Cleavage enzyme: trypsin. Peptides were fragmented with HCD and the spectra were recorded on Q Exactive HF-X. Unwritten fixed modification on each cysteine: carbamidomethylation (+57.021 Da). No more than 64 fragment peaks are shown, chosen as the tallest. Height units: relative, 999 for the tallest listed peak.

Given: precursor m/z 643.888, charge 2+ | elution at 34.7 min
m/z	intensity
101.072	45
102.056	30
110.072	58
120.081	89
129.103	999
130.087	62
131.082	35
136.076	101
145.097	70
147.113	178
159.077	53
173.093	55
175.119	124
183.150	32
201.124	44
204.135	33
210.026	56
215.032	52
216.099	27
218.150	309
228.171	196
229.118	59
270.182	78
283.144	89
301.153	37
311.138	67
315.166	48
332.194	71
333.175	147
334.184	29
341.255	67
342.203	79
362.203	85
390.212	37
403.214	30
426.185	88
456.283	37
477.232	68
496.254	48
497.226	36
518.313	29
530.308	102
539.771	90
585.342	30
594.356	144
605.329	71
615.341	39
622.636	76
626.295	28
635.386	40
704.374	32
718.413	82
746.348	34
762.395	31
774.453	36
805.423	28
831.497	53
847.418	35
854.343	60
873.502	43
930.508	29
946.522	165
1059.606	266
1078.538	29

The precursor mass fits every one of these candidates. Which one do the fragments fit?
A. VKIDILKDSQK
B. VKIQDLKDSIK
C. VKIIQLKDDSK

VKIDILKDSQK (A). Matched b and y ions by option: 13 for A, 7 for B and 7 for C.

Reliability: 99%
Annotation:
  101.072 imm. Q
  129.103 y1-H2O
  130.087 y1-NH3
  147.113 y1
  228.171 b2
  341.255 b3
  342.203 internal IDI
  362.203 y3
  456.283 b4
  477.232 y4
  530.308 y9++
  594.356 y10++
  605.329 y5
  718.413 y6
  831.497 y7
  946.522 y8
  1059.606 y9